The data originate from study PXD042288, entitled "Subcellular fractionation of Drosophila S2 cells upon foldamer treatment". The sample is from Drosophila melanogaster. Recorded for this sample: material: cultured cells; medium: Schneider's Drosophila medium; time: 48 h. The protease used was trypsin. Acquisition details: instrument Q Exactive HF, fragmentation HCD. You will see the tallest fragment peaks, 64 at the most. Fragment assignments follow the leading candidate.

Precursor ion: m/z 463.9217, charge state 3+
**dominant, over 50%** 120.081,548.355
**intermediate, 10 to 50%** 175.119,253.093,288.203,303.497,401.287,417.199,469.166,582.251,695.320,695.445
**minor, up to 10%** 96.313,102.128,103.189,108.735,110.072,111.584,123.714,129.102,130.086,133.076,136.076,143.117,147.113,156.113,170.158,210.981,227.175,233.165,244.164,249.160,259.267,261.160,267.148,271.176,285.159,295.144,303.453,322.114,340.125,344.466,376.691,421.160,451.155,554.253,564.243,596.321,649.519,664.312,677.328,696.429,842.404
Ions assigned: 175.119 is y1; 288.203 is y2; 401.287 is y3; 548.355 is y4; 253.093 is b2; 340.125 is b3; 469.166 is b4; 582.251 is b5; 842.404 is b7; 271.176 is y2-NH3; 322.114 is b3-H2O; 451.155 is b4-H2O; 564.243 is b5-H2O; 677.328 is b6-H2O; 554.253 is a5; 227.175 is int(LL); 233.165 is int(LF-CO); 261.160 is int(LF); 267.148 is int(FF-CO); 295.144 is int(FF); 110.072 is imm. H; 120.081 is imm. F
Peptide candidates: {"DHSELLFFILR": "secure"}
Mods: none
Elemental formula: C66H100N16O17
Calculated mass: 1388.7452 Da
Error: -1.4 ppm
Matched intensity: 68%
Backbone bonds with an ion: 8 of 10
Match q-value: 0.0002
Protein match: DNA replication licensing factor Mcm2 (Mcm2, P49735)
Neutral mass: 1388.743 Da